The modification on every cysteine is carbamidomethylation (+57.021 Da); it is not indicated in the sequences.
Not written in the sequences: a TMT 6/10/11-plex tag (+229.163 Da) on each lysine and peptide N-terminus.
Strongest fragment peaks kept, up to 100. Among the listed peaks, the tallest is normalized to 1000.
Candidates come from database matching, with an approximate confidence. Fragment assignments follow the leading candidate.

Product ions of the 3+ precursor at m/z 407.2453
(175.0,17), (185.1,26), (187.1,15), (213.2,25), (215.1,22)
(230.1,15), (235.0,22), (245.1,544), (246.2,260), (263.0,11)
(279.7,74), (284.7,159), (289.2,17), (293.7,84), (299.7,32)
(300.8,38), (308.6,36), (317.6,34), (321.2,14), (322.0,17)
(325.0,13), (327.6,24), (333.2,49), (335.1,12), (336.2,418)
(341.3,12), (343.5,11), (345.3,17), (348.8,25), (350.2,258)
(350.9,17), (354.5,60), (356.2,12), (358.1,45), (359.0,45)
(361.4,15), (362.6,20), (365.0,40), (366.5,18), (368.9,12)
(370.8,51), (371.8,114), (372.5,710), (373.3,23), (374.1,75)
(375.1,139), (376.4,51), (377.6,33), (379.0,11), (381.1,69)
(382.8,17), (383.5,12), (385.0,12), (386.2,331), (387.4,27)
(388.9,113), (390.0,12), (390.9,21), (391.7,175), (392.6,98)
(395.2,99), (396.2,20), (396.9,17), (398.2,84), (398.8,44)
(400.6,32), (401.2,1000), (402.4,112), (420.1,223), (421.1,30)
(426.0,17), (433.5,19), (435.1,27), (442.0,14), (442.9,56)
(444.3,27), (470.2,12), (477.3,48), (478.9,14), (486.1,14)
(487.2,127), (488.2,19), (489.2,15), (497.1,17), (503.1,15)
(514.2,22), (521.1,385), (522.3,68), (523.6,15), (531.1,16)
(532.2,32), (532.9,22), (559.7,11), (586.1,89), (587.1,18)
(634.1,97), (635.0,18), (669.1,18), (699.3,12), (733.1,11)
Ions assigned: {"375.1": "y3", "532.9": "y5", "634.1": "y6", "317.6": "y6(2+)", "374.1": "y7(2+)", "586.1": "b4", "293.7": "b4(2+)", "372.5": "b6(2+)", "401.2": "prec-18(3+)", "587.1": "b4 iso1", "635.0": "y6 iso1"}
Best candidate: AATITGTLSR, probability 40% or AATLEEK, probability 10% or IRTSISSQV, probability 5%
The evidence is split between these peptides.
Measured neutral mass: 1218.714 Da

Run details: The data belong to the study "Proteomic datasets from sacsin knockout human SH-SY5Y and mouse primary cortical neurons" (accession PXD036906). Species of origin: Mus musculus. The proteins underwent trypsin digestion. Peptide fragmentation: CID. Fragment tolerance: 0.5 m/z.